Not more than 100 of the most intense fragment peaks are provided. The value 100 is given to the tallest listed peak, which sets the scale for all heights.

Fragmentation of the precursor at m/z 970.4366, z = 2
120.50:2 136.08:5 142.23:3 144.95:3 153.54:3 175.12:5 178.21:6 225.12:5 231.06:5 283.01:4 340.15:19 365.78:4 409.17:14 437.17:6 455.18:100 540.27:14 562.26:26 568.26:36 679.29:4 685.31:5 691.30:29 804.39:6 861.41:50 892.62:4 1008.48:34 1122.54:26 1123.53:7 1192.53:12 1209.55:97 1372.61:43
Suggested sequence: [-17.0265]-QIDDLYSNFGIESGNER (confidence 0.99)
Mods: cyclisation to pyroglutamate on the N-terminus
Chemical formula: C83H122N22O32
Calculated mass: 1938.8595 Da
Mass error: -0.5 ppm
Share of listed intensity explained: 85%
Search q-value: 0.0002
Source protein: Nuclear cap-binding protein subunit 3 (LOC113506120, A0A7E5WVB3)
Measured neutral mass: 1938.859 Da
Stretches of unproven order: Q1-I2, S7-N8, S13-E16
Assignments: 175.12 y1, 562.26 y5, 691.30 y6, 804.39 y7, 861.41 y8, 1008.48 y9, 1209.55 y11, 1372.61 y12, 225.12 b2, 340.15 b3, 455.18 b4, 568.26 b5, 1192.53 y11-17, 437.17 b4-18, 540.27 a5, 231.06 int. DD, 136.08 imm. Y

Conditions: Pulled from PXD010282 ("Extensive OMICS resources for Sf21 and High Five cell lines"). Organisms in this study: Spodoptera frugiperda and Trichoplusia ni. The sample: strain: High Five; material: cells; extract: tryptic peptides, high pH reversed-phase prefractionated; method: MaxQuant Andromeda peak list, HCD FTMS. Protein cleavage by trypsin. Fragment m/z values are singly charged equivalents where a charge could be assigned, and as recorded otherwise.